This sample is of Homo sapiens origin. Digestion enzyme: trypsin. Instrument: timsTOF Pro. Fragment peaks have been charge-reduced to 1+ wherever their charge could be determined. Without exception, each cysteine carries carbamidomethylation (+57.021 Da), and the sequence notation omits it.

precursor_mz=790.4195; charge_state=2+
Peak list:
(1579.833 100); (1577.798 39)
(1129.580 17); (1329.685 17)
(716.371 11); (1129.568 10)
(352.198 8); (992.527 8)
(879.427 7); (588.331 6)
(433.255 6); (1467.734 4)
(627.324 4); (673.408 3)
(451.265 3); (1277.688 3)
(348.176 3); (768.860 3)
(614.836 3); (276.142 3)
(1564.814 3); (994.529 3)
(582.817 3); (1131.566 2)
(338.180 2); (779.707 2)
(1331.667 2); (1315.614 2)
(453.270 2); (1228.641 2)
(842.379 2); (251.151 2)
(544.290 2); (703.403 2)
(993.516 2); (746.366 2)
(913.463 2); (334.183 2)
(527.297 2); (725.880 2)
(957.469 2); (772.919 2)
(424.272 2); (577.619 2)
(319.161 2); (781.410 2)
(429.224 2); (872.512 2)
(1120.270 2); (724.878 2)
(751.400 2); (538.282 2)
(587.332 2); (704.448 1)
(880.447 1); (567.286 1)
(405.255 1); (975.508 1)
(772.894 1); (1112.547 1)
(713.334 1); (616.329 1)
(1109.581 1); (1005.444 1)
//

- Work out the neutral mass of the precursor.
  1578.824 Da, found by subtracting 1.00728 from the m/z and multiplying the difference by 2.

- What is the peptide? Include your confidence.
  LHTVHLYNNALER (99%)

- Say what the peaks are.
  1579.833 p; 1129.580 y9; 1329.685 y11; 716.371 y6; 352.198 b3; 992.527 y8; 879.427 y7; 588.331 b5; 433.255 b4-H2O; 451.265 b4; 614.836 y10^2; 338.180 internal HTV; 1228.641 y10; 251.151 b2; 334.183 b3-H2O; 781.410 p-H2O^2; 724.878 y12-H2O^2; 975.508 y8-NH3; 1112.547 y9-NH3

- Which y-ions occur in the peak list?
  y6, y7, y8, y9, y10 and y11.

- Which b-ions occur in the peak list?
  b2, b3, b4 and b5.

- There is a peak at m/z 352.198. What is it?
  The signal at m/z 352.198 is annotated b3: the first 3 residues (LHT), charge 1+.